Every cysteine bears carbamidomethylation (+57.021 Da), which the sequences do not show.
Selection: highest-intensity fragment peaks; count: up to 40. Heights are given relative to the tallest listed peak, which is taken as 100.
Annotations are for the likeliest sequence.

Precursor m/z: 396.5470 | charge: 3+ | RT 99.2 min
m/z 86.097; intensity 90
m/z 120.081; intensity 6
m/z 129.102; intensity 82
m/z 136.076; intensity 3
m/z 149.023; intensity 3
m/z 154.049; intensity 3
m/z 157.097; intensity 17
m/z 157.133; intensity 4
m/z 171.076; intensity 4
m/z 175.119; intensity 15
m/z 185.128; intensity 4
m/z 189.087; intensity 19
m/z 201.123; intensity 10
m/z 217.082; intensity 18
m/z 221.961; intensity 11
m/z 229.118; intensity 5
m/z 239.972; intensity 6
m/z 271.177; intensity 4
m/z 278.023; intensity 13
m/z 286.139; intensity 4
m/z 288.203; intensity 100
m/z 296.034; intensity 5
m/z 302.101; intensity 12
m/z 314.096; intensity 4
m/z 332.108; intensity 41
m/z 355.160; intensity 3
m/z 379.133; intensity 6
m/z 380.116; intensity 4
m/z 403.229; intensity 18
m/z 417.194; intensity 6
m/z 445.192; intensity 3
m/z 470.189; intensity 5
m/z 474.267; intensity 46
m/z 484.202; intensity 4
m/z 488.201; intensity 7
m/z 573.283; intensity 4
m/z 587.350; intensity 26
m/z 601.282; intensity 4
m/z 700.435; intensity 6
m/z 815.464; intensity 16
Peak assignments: 175.119 y1, 288.203 y2, 403.229 y3, 474.267 y4, 587.350 y5, 700.435 y6, 815.464 y7, 157.097 b2, 488.201 b5, 601.282 b6, 271.177 y2-NH3, 355.160 b4-H2O, 470.189 b5-H2O, 129.102 a2, 573.283 a6, 157.133 int(LA-CO), 185.128 int(LA), 189.087 int(SE-CO), 201.123 int(DI-CO), 217.082 int(SE), 229.118 int(DI), 314.096 int(SED-H2O), 332.108 int(SED), 445.192 int(SEDI), 86.097 L/I immonium
Possible peptides:
1. GVSEDILADLR	confident
Modifications: none
Elemental formula: C50H86N14O19
Calculated mass: 1186.6194 Da
Mass error: -0.2 ppm
Share of listed intensity explained: 86%
Bonds covered: 8 of 10
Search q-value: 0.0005
Precursor neutral mass: 1186.619 Da

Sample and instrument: Digest: trypsin.